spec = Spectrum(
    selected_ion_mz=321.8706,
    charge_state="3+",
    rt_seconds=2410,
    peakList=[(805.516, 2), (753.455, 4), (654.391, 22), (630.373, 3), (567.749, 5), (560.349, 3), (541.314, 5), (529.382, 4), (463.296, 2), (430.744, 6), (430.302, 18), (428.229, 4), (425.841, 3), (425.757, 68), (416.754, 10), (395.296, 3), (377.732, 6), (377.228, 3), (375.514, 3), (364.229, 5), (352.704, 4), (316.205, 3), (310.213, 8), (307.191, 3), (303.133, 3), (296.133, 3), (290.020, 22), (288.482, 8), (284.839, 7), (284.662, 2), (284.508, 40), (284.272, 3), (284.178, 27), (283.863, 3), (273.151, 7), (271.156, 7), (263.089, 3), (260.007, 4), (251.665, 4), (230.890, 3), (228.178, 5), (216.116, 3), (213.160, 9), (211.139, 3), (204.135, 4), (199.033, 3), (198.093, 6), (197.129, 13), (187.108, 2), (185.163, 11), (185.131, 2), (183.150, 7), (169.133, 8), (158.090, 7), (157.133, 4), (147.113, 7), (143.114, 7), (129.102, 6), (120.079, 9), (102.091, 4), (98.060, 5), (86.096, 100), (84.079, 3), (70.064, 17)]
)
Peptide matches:
#1 IPVLLHSGK, probability 99%
PTMs: none
Chemical formula: C45H78N12O11
Cleavages seen: 7 of 8
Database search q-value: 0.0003
Precursor neutral mass: 962.590 Da
Residues the ladder does not order: H6-S7
Explained peaks: {"imm L/I": 86.096, "y8++": 425.757, "y8+++": 284.178, "y6": 654.391, "imm P": 70.064, "int(PV)": 197.129, "int(VL-CO)": 185.163, "y8-H2O++": 416.754, "int(VL)": 213.160, "int(PV-CO)": 169.133, "b3": 310.213, "a2": 183.150, "y5++": 271.156, "y3-H2O": 273.151, "y1": 147.113, "y1-H2O": 129.102, "y5": 541.314, "y4": 428.229, "y7": 753.455, "y2": 204.135, "imm K-NH3": 84.079, "y7++": 377.228, "y2-NH3": 187.108}

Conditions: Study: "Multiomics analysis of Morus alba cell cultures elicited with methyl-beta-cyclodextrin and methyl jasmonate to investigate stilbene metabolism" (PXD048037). Sample from Morus alba. The digestion used trypsin. The spectra come from 6550 iFunnel Q-TOF LC/MS, and fragmentation was by CID.